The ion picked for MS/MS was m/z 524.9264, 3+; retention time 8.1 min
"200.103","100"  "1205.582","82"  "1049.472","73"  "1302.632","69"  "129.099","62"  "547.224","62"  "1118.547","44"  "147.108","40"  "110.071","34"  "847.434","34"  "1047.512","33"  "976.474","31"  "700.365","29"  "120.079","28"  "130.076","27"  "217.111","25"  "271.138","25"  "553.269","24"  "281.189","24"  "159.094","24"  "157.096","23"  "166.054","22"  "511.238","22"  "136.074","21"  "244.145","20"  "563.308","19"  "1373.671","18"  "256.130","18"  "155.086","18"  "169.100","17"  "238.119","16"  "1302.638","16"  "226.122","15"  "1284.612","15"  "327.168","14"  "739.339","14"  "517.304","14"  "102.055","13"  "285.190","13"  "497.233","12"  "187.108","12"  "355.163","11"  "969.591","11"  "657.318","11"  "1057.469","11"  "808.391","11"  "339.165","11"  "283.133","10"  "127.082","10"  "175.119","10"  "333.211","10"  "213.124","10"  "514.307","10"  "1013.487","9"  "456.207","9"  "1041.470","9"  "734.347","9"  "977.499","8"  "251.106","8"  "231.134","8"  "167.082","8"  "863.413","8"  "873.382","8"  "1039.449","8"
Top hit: AQAPSAAEFHTESVK
Estimated confidence: almost certain, 99%
Runners-up: none
Mods: none
Molecular formula: C68H105N19O24
Mass error: -0.4 ppm
Specificity: one end was not made by the enzyme
Residues whose order the peaks leave open: A1-Q2, T11-E12, S13-K15
Fragment annotation: b2 at 200.103, y11 at 1205.582, y12 at 1302.632, y10 at 1118.547, immonium H at 110.071, y7 at 847.434, y9 at 1047.512, y8 at 976.474, y6 at 700.365, immonium F at 120.079, b3 at 271.138, y5 at 563.308, y13 at 1373.671, internal APS at 256.130, internal APS-H2O at 238.119, y12-H2O at 1284.612, internal APSA at 327.168, immonium E at 102.055, internal SV at 187.108, y3 at 333.211, internal PSAAE at 456.207

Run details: Enzymatic digestion was performed using trypsin.